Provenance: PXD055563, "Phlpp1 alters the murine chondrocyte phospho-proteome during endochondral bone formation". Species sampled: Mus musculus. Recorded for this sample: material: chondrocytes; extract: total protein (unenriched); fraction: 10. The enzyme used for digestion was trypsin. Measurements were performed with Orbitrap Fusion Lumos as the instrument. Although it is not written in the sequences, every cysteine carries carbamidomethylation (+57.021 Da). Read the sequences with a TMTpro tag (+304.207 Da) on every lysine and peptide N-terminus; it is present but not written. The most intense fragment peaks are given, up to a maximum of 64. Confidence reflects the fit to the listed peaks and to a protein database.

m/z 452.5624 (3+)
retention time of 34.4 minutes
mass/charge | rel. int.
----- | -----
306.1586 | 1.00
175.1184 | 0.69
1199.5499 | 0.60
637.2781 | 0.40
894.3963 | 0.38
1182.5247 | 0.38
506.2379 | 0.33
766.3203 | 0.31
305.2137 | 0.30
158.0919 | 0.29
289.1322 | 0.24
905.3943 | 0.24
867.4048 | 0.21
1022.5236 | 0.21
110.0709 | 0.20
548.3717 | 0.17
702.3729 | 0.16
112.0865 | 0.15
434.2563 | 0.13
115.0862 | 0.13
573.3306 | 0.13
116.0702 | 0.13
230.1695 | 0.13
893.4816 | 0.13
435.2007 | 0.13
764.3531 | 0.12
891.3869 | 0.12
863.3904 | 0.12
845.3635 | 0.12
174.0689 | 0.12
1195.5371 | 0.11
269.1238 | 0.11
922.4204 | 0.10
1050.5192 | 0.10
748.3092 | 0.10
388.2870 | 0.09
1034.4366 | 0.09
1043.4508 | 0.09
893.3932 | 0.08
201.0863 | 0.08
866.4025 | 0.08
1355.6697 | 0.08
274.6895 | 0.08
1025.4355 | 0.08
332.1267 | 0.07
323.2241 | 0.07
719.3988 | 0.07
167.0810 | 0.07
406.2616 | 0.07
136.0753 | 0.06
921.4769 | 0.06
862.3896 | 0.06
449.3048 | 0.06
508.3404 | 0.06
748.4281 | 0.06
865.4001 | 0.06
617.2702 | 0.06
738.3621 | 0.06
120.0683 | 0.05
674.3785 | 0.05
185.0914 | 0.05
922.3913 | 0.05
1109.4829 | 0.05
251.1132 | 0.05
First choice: EREMAEMR (very high)
Molecular formula: C48[13C]7H95N15[15N]2O18S2
Backbone bonds with an ion: 7 of 7
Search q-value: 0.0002
Protein match: Prelamin-A/C (Lmna, P48678)
Protein positions: 342-349
Measured neutral mass: 1354.665 Da
Stretches of unproven order: none
Assignments:
m/z 306.1586: y2
m/z 175.1184: y1
m/z 637.2781: y5
m/z 506.2379: y4
m/z 766.3203: y6
m/z 305.2137: intact tag
m/z 158.0919: y1-NH3
m/z 289.1322: y2-NH3
m/z 905.3943: y7-NH3
m/z 1022.5236: a6
m/z 702.3729: b3-NH3
m/z 112.0865: imm. R-NH3
m/z 434.2563: b1
m/z 573.3306: b2-NH3
m/z 893.4816: a5
m/z 435.2007: y3
m/z 922.4204: y7
m/z 1050.5192: b6
m/z 748.3092: y6-H2O
m/z 201.0863: internal AE
m/z 1355.6697: precursor
m/z 332.1267: internal EMA
m/z 719.3988: b3
m/z 406.2616: a1
m/z 921.4769: b5